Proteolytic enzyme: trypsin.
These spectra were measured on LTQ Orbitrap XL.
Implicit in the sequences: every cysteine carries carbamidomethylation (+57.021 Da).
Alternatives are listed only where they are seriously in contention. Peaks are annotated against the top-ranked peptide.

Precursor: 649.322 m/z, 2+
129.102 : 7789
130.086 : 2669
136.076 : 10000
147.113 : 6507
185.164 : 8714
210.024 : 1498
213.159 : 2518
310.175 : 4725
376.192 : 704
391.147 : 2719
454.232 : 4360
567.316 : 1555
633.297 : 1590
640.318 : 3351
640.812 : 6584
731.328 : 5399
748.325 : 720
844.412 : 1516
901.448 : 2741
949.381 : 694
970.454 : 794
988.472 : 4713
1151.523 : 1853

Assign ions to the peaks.
  147.113 y1+ +K
  310.175 y2+ +Y
  454.232 y4+ +GS
  567.316 y5+ +I
  731.328 b6+
  844.412 b7+ +I
  901.448 b8+ +G
  988.472 b9+ +S
  1151.523 b10+ +Y
  129.102 y1-H2O+
  130.086 y1-NH3+
  970.454 b9-H2O+
  640.318 precursor-H2O++
  640.812 precursor-NH3++
  136.076 immonium Y

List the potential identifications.
RNETTEIGSYK
Certainty: confident
Other candidates: nothing close